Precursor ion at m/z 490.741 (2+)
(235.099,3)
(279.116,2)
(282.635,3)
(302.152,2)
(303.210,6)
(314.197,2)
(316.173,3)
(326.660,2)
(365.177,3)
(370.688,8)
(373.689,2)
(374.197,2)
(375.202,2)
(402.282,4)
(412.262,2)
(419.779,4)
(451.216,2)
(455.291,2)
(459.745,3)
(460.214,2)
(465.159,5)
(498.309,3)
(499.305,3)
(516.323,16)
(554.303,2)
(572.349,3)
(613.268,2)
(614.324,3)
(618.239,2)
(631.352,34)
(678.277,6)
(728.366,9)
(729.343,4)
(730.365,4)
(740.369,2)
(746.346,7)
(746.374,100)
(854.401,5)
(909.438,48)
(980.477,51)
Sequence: AYDDNVKR (0.99)
Modified residues: none
Formula: C41H65N13O15
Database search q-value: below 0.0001
Neutral mass: 979.467 Da
Residues whose order the peaks leave open: K7-R8
Labelled peaks:
303.210: y2
365.177: y6-NH3^2
373.689: y6^2
402.282: y3
465.159: b4
498.309: y4-H2O
499.305: y4-NH3
516.323: y4
614.324: y5-NH3
631.352: y5
678.277: b6
728.366: y6-H2O
729.343: y6-NH3
746.374: y6
909.438: y7
980.477: precursor

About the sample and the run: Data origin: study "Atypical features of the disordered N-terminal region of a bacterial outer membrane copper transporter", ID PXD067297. Sample: Caulobacter vibrioides NA1000. The digestion used trypsin. The measurements were made on timsTOF Pro.